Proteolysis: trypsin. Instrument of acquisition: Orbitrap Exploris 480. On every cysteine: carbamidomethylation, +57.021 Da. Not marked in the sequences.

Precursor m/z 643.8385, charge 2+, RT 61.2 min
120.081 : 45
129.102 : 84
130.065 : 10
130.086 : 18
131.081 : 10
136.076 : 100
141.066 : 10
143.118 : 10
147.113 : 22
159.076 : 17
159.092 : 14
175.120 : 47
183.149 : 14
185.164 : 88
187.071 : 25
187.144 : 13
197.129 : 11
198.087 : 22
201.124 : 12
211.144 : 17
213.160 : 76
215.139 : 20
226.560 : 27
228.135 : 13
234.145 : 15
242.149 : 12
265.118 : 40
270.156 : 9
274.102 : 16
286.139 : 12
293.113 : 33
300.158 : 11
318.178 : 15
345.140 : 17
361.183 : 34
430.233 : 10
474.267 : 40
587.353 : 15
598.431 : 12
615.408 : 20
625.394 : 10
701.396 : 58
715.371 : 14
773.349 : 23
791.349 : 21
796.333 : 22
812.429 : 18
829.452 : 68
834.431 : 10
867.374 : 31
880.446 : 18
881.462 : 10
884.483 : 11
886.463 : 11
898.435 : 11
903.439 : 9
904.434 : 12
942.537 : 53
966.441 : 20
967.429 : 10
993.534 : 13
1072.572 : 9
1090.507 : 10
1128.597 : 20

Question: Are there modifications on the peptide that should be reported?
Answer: No modification to report.

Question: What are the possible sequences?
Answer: ASGELQNILGER (prob. 0.99)

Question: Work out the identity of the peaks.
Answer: 131.081 (a2+) | 141.066 (b2-H2O+) | 159.076 (b2+) | 175.120 (y1+) | 198.087 (b3-H2O+) | 274.102 (internal-SGE) | 300.158 (internal-GEL) | 345.140 (b4+) | 361.183 (y3+) | 474.267 (y4+) | 587.353 (y5+) | 701.396 (y6+) | 812.429 (y7-NH3+) | 829.452 (y7+) | 942.537 (y8+) | 1128.597 (y10+)

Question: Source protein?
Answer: Flagellar protein FlaG (Ferpe_0200, H9UA08), residues 46 to 57.